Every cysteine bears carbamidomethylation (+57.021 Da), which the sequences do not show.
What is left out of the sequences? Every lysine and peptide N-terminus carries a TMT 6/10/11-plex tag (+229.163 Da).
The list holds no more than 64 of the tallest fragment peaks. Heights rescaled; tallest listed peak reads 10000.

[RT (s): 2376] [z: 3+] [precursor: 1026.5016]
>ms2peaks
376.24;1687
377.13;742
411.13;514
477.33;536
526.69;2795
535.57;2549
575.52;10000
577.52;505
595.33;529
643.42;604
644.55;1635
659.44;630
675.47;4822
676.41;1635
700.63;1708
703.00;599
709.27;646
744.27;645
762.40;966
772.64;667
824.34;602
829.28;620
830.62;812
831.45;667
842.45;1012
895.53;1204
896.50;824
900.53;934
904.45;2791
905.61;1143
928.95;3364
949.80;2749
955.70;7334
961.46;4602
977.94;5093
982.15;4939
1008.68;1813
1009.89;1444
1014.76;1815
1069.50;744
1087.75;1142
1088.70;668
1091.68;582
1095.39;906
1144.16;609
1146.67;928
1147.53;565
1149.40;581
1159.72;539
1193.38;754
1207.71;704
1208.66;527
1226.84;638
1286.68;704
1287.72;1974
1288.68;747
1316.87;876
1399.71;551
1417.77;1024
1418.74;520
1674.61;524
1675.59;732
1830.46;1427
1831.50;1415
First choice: TPS(ph)PLVLEGTIEQSS(ph)PPLS(ph)PTTK (long shot, 35%) or T(ph)PSPLVLEGTIEQSS(ph)PPLS(ph)PTTK (long shot, 30%) or TPS(ph)PLVLEGTIEQS(ph)SPPLS(ph)PTTK (long shot, 10%) or T(ph)PSPLVLEGTIEQS(ph)SPPLS(ph)PTTK (long shot, 10%)
Positional isomers that this scan does not fully resolve.
Protein: Lymphocyte-specific protein 1 (LSP1, P33241)
Protein positions: 175-197
Protein's organism: Homo sapiens
Measured neutral mass: 3076.483 Da
Labelled peaks for the first candidate: 575.52 y8++, 955.70 y6, 982.15 y16-H3PO4++, 675.47 y4, 928.95 y14-H2O++, 904.45 b6, 700.63 b11-H2O++, 376.24 y1, 676.41 y4 13C, 905.61 b6 13C, 1087.75 y17++, 1417.77 b11, 842.45 y5, 1146.67 b8, 1316.87 y21-H2O++, 1069.50 b18-H3PO4++, 1286.68 b10-H2O, 709.27 b11++, 824.34 y5-H2O, 1147.53 b8 13C, 1399.71 b11-H2O, 477.33 y2, 595.33 b3, 1418.74 b11 13C

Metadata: The sample under study is from Homo sapiens. Experimental condition: strain: ALL-5 primary acute lymphoblastic leukemia cells; material: cells (G1 phase, elutriated); health: acute lymphoblastic leukemia; medium: Iscove's Modified Dulbecco's Medium with supplements; extract: phosphopeptide enriched (TiO2 and Fe-NTA). Protease used: trypsin. The mass spectrometer used for acquisition was Orbitrap Fusion Lumos. Fragment masses are of low resolution, good to about 0.5 m/z.